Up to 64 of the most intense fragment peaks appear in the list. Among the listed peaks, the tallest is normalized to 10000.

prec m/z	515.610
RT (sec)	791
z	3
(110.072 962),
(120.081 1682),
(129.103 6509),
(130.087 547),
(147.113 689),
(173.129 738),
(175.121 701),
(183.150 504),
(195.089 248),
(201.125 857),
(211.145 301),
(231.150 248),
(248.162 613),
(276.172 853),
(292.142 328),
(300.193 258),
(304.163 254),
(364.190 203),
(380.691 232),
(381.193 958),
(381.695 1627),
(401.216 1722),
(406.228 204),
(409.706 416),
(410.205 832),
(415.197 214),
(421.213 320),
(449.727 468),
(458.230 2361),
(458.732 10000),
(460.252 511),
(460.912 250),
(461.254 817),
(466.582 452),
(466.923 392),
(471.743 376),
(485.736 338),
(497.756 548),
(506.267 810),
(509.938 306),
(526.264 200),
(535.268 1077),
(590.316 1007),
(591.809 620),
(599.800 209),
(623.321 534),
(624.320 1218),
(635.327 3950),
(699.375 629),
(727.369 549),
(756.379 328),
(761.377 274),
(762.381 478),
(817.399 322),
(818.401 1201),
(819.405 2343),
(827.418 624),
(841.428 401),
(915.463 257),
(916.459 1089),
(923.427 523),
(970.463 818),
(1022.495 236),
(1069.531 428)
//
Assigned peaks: 147.113 is y1, 248.162 is y2, 590.316 is y6, 727.369 is y7, 364.190 is y7²⁺, 841.428 is y8, 421.213 is y8²⁺, 970.463 is y9, 485.736 is y9²⁺, 591.809 is y11²⁺, 635.327 is y12²⁺, 699.375 is y13²⁺, 466.582 is y13³⁺, 276.172 is b2, 1069.531 is b10, 535.268 is b10²⁺, 599.800 is b11²⁺, 129.103 is y1-H2O, 130.087 is y1-NH3, 401.216 is b7-NH3²⁺, 497.756 is b9-H2O²⁺, 526.264 is b10-H2O²⁺, 509.938 is parent-NH3³⁺, 300.193 is int(SLV), 110.072 is immonium H, 120.081 is immonium F
Possible identities:
1. FKSLVENHGGEVTK, 99%
Calculated monoisotopic mass: 1543.7995 Da
Cleavages seen: 11 of 13
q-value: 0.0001
Neutral mass: 1543.808 Da

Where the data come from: Organism of origin: Desulfofundulus sp. TPOSR. Conditions of this sample: strain: TPOSR (DSM 110707); genome: GCF_011393055.1; material: cells; treatment: lactate (20 mM) as electron donor; time: mid-exponential phase. The digestion used trypsin. Fragmentation: HCD; instrument: Orbitrap Exploris 480.